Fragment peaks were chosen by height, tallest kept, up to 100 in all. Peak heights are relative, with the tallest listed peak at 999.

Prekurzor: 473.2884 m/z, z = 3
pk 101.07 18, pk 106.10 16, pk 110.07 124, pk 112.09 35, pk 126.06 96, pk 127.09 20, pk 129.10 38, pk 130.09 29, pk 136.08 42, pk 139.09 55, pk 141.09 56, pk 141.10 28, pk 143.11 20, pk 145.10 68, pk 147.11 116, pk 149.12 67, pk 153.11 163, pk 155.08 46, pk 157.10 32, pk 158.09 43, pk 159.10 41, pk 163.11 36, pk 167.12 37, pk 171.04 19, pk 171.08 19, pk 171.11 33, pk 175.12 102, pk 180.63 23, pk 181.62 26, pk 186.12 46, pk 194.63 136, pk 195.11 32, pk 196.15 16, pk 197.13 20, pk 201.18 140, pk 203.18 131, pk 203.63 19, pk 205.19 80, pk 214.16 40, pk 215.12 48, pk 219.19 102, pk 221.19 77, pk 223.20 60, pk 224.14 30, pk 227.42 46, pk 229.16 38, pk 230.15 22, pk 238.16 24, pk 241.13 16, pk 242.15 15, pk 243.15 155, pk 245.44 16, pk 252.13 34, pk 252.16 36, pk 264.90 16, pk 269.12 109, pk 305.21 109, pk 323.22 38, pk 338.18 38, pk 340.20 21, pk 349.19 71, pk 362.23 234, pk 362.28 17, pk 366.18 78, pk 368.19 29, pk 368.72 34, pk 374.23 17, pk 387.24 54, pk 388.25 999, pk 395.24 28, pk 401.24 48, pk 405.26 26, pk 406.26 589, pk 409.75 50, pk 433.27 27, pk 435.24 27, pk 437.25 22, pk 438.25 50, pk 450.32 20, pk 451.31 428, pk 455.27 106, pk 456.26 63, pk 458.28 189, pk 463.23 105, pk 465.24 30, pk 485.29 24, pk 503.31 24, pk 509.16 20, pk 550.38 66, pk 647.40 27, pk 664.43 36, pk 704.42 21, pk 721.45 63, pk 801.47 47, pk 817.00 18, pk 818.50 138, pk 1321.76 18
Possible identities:
1. [iTRAQ8plex]-TPPPGNVK[iTRAQ8plex] [99%]
Modifications: an iTRAQ 8-plex tag on the N-terminus and an iTRAQ 8-plex tag on K8 | Elemental formula: C50[13C]14H108N16[15N]2O17 | Mass error: -8.2 ppm | Bond coverage: 7 of 7 | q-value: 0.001 | Measured neutral mass: 1416.843 Da | Order taken from the database: none
Identified fragments: 451.31 [y1+], 550.38 [y2+], 664.43 [y3+], 721.45 [y4+], 818.50 [y5+], 409.75 [y5++], 458.28 [y6++], 406.26 [b1+], 503.31 [b2+], 647.40 [y3-NH3+], 704.42 [y4-NH3+], 801.47 [y5-NH3+], 401.24 [y5-NH3++], 485.29 [b2-H2O+], 252.13 [internal-PPG], 269.12 [internal-PGN], 366.18 [internal-PPGN], 368.19 [internal-PGNV], 465.24 [internal-PPGNV], 305.21 [whole tag]

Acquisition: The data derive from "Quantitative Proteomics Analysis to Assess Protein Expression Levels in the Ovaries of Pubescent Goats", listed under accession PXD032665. Sample: Capra hircus. Sample details: strain: Anhui white goat; material: ovary; itraq mix: prepubertal and pubertal ovaries. Digestion protease: trypsin. Mass spectrometer used: Q Exactive HF.